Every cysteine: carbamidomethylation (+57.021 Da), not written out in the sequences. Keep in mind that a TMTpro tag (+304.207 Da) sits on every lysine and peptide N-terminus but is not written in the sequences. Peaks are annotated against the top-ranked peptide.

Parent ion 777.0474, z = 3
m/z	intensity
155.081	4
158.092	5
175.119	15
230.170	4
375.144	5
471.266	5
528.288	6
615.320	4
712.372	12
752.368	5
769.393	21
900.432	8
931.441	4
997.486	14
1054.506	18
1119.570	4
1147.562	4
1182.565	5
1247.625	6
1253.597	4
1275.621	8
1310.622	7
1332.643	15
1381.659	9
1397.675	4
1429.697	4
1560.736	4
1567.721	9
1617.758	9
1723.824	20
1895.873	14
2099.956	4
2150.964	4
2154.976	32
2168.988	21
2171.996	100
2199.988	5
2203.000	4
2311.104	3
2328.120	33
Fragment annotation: {"175.12": "y1", "471.27": "y5", "528.29": "y6", "615.32": "y7", "712.37": "y8", "769.39": "y9", "900.43": "y10", "997.49": "y11", "1054.51": "y12", "1182.57": "y13", "1253.60": "y14", "1310.62": "y15", "1381.66": "y16", "1567.72": "y18", "1723.82": "y19", "1895.87": "y21", "1147.56": "b9", "1275.62": "b10", "1332.64": "b11", "1429.70": "b12", "1560.74": "b13", "1617.76": "b14", "158.09": "y1-NH3", "752.37": "y9-NH3", "931.44": "b6-NH3", "1119.57": "a9", "1247.63": "a10", "155.08": "int(GP)"}
Ranked matches: {"Q[Deamidated]GDRGEAGAQGPMGPSGPAGAR": "high"}
Chemical formula: C88[13C]7H154N30[15N]2O34S
Calculated mass: 2328.1201 Da
Precursor error: +0.1 ppm
Explained intensity: 53%
From protein: Collagen alpha-1(II) chain (Col2a1, P28481)
Position in protein: 1085-1106
Residues whose order the peaks leave open: G2-D3, G5-E6, P18-A21

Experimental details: Sample organism: Mus musculus. Proteolysis was carried out with trypsin. Instrument used: Orbitrap Fusion Lumos.